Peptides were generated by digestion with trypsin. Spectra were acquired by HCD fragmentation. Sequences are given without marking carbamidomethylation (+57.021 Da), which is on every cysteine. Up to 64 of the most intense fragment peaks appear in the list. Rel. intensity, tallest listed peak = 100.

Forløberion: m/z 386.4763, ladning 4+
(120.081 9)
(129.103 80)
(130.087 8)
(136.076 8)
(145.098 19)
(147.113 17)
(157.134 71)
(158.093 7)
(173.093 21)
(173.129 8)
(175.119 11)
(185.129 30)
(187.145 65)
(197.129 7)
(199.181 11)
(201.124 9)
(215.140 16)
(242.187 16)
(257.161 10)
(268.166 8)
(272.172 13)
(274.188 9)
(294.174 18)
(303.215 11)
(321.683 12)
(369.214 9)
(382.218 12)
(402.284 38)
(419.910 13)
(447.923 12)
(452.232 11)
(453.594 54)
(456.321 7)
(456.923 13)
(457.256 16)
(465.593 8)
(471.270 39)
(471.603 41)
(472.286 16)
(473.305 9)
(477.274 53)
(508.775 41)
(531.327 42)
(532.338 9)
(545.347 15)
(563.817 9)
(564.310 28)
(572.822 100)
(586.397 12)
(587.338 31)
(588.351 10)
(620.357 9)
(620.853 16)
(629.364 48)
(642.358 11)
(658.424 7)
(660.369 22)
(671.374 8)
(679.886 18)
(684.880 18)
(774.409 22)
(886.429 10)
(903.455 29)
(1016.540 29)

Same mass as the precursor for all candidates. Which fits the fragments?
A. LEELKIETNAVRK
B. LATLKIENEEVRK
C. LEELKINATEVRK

LATLKIENEEVRK, option B.

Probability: 99%
Ion assignments:
* 129.10 = y1-H2O
* 130.09 = y1-NH3
* 145.10 = int AT-CO
* 147.11 = y1
* 157.13 = a2
* 173.09 = int AT
* 185.13 = b2
* 187.15 = int TL-CO
* 197.13 = int TL-H2O
* 215.14 = int TL
* 242.19 = int LK
* 257.16 = y4-H2O^2
* 268.17 = b3-H2O
* 303.22 = y2
* 321.68 = y5-H2O^2
* 382.22 = y9^3
* 402.28 = y3
* 419.91 = y10^3
* 452.23 = y7^2
* 453.59 = y11^3
* 456.32 = int TLKI
* 477.27 = y12^3
* 508.78 = y8^2
* 531.33 = y4
* 563.82 = y9-H2O^2
* 564.31 = y9-NH3^2
* 572.82 = y9^2
* 620.36 = y10-H2O^2
* 629.36 = y10^2
* 642.36 = y5-H2O
* 660.37 = y5
* 671.37 = y11-NH3^2
* 679.89 = y11^2
* 774.41 = y6
* 886.43 = y7-NH3
* 903.46 = y7
* 1016.54 = y8